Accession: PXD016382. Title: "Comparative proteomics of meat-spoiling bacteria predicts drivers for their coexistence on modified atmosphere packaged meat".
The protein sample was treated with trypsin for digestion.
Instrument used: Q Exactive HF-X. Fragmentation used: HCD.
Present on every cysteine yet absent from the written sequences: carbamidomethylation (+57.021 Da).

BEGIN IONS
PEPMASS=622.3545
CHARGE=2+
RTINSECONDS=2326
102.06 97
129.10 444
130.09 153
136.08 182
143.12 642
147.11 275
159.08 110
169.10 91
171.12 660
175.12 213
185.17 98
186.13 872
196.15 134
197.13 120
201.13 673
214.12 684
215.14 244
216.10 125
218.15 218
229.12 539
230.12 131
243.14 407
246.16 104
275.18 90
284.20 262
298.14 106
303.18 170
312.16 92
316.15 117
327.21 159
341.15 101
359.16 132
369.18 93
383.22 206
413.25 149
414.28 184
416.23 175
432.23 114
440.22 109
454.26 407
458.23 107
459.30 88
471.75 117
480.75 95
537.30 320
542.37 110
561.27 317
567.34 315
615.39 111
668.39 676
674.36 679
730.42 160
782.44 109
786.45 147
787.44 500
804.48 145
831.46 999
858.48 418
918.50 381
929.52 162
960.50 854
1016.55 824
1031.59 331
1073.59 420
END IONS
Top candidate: AVIEYTIAHAR (very high)
Chemical formula: C56H90N16O16 | Bonds covered: 9 of 10 | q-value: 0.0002 | Precursor neutral mass: 1242.694 Da
Fragment annotation: 102.06: imm(E); 136.08: imm(Y); 143.12: a2; 171.12: b2; 175.12: y1; 246.16: y2; 284.20: b3; 383.22: y3; 413.25: b4; 416.23: y7++; 454.26: y4; 471.75: y8-H2O++; 480.75: y8++; 537.30: y9++; 567.34: y5; 668.39: y6; 831.46: y7; 960.50: y8; 1073.59: y9
Probably mixed in: VESAAILEEQR/2 at m/z 622.84, with 229.12: b2; 303.18: y2; 316.15: b3; 432.23: y3; 458.23: b5; 561.27: y4; 674.36: y5; 787.44: y6; 858.48: y7; 929.52: y8; 1016.55: y9